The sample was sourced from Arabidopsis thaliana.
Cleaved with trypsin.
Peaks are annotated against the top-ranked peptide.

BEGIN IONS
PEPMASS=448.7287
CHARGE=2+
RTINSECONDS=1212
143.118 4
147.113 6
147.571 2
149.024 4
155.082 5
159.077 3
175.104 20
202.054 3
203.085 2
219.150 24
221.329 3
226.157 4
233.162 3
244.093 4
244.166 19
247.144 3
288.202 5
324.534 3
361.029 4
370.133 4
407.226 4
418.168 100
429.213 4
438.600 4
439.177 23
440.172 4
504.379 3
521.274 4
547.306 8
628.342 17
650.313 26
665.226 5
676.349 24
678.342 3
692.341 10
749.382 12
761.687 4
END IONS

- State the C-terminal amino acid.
  K (lysine).

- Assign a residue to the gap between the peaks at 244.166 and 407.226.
  The distance between the peaks is 163.060, which fits the residue mass of tyrosine (Y), 163.063.

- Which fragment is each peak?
  147.113 y1; 244.166 y2; 407.226 y3; 521.274 y4; 650.313 y5; 749.382 y6; 247.144 b2; 226.157 y2-H2O; 219.150 a2

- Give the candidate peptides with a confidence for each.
  FVENYPK (almost certain)

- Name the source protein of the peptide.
  4-coumarate--CoA ligase-like 2 (4CLL2, Q84P25), residues 348 to 354 (other genes whose proteins hold it: 3).